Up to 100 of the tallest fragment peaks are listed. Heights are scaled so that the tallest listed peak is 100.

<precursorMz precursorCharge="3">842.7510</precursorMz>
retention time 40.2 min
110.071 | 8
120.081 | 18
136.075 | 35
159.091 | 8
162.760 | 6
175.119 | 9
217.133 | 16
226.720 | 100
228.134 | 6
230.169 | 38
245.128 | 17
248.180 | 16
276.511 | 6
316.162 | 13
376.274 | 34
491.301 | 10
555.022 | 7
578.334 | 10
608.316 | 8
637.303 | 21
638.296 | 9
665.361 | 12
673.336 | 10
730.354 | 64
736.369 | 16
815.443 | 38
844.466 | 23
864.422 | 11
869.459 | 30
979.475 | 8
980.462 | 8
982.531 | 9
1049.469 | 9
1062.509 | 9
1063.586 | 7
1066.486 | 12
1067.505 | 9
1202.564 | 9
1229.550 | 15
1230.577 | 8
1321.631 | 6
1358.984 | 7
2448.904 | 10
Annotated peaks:
m/z 376.274: y1 +K[TMT6plex]
m/z 491.301: y2 +D
m/z 578.334: y3 +S
m/z 665.361: y4 +S
m/z 869.459: y6 +GF
m/z 982.531: y7 +I
m/z 637.303: b3 +[TMT6plex]-DYE
m/z 736.369: b4 +V
m/z 864.422: b5 +Q
m/z 1066.486: b7 +DS
m/z 1229.550: b8 +Y
m/z 1049.469: b7-NH3
m/z 316.162: int(PFA)
m/z 120.081: Imm-F
m/z 136.075: Imm-Y
m/z 230.169: cleaved tag
m/z 1067.505: b7 isotope
Interpretation: [TMT6plex]-DYEVQDSYPFAIGFSSDK[TMT6plex] 0.99
Mods: a TMT 6/10/11-plex tag on the N-terminus and a TMT 6/10/11-plex tag on K18
Error: -2.2 ppm
Bonds covered: 11 of 17
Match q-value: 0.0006
Stretches of unproven order: D1-E3, D6-S7, P9-A11, G13-F14

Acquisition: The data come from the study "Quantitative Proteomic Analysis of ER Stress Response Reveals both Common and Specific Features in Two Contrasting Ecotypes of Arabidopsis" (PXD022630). This sample is of Arabidopsis thaliana origin. Enzymatic digestion was performed using trypsin. The peptide ions were fragmented by HCD; the mass spectrometer was Q Exactive.